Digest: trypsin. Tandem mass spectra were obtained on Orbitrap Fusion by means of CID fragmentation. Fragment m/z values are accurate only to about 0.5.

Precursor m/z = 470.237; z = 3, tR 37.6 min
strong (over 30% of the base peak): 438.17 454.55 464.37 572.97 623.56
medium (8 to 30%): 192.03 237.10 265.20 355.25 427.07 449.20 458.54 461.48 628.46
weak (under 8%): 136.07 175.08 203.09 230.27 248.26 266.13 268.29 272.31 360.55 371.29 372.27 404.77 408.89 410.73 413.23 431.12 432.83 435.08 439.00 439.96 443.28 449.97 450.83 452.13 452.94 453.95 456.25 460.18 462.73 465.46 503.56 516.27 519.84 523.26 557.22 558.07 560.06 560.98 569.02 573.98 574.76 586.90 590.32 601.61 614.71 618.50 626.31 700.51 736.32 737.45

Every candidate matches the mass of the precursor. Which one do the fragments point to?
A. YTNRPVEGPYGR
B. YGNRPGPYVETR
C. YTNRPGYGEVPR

Select C (YTNRPGYGEVPR). Counting the matched b and y ions gives 8 for A, 8 for B and 14 for C.

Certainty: 98%
Peaks accounted for:
175.08	y1
237.10	a2
265.20	b2
272.31	y2
371.29	y3
372.27	y3 isotope
427.07	b7++
438.17	y8++
464.37	p-H2O+++
572.97	y10++
623.56	y11++